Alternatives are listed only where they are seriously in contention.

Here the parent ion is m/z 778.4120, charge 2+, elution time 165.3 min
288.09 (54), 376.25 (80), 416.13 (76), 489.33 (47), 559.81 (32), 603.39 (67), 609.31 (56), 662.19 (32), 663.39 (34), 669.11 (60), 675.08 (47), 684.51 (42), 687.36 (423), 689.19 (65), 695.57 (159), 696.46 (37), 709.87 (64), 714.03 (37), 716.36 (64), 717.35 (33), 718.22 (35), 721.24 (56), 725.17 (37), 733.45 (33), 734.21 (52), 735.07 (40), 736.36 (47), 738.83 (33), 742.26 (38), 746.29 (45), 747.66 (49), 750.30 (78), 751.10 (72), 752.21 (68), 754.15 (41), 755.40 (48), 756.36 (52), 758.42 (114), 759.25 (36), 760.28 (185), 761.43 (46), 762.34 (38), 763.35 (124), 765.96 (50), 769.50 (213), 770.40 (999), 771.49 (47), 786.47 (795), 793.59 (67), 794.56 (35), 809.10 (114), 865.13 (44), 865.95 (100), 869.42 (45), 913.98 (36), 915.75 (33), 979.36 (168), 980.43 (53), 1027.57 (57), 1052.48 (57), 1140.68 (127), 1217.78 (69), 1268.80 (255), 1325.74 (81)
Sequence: (+229.16)-GLGTEVPGSLQGPD (prob. 0.80)
Assignments:
288.09 y3
416.13 y4
687.36 b5
758.42 a6
769.50 precursor-H2O++
770.40 y8
771.49 y8 iso1
786.47 b6
869.42 y9
1027.57 b9
1140.68 b10
1268.80 b11
1325.74 b12

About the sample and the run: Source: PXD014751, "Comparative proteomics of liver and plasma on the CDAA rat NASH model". Organism of origin: Rattus norvegicus. Digest: trypsin. Setup: Orbitrap Fusion Lumos, CID. MS2 resolution: low (0.5 m/z tolerance).